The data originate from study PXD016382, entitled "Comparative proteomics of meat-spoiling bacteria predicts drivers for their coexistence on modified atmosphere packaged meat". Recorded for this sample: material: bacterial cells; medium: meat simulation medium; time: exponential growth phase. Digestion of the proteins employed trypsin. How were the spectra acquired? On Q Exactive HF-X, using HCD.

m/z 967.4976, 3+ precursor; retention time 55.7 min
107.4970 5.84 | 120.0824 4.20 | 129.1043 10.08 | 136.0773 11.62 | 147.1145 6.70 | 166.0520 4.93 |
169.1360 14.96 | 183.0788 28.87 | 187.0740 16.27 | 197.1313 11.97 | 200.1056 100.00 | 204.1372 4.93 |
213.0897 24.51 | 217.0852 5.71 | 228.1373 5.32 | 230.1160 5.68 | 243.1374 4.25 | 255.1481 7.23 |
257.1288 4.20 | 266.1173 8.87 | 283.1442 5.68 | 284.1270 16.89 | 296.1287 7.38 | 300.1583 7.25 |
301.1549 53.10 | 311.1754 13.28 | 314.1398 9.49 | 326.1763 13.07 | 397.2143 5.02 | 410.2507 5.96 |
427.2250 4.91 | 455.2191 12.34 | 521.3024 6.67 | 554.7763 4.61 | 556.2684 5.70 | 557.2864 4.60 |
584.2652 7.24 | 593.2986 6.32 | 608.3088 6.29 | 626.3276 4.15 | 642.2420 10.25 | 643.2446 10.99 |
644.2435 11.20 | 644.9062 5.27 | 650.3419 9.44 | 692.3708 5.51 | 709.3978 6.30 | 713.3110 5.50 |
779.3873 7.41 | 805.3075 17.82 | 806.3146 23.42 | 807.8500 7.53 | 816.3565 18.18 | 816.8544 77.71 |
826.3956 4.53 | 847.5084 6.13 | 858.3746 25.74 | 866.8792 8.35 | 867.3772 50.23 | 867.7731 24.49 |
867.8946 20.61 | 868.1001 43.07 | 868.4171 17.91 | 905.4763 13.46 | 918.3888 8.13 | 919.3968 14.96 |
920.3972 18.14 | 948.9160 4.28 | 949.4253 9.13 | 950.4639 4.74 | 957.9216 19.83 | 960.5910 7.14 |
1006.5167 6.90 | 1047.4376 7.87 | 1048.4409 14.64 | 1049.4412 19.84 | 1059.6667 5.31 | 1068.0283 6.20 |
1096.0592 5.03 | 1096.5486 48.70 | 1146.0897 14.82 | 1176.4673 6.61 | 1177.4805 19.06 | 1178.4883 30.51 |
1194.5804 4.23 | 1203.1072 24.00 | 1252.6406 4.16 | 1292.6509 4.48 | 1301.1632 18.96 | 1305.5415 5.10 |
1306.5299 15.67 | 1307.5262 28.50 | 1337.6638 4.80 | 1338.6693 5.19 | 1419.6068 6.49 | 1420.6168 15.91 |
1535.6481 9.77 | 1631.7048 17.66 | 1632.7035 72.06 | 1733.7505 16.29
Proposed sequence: GELPVNVGN(+0.98)DEQDEDTKVINLVTTATK (fair); GELPVNVGNDEQ(+0.98)DEDTKVINLVTTATK (speculative)
Neutral mass: 2899.471 Da
Ion assignments, assuming the first:
ion	m/z
y1-H2O	129.10
y1	147.11
b2	187.07
b3	300.16
b4	397.21
y5	521.30
b6-NH3	593.30
y12²⁺	644.91
b7-NH3	692.37
b7	709.40
y8	847.51
y25³⁺	905.48
y9	960.59
y10	1059.67
y19²⁺	1068.03
y20²⁺	1096.55
y21²⁺	1146.09
y22-NH3²⁺	1194.58
y22²⁺	1203.11
y23²⁺	1252.64
y24-NH3²⁺	1292.65
y24²⁺	1301.16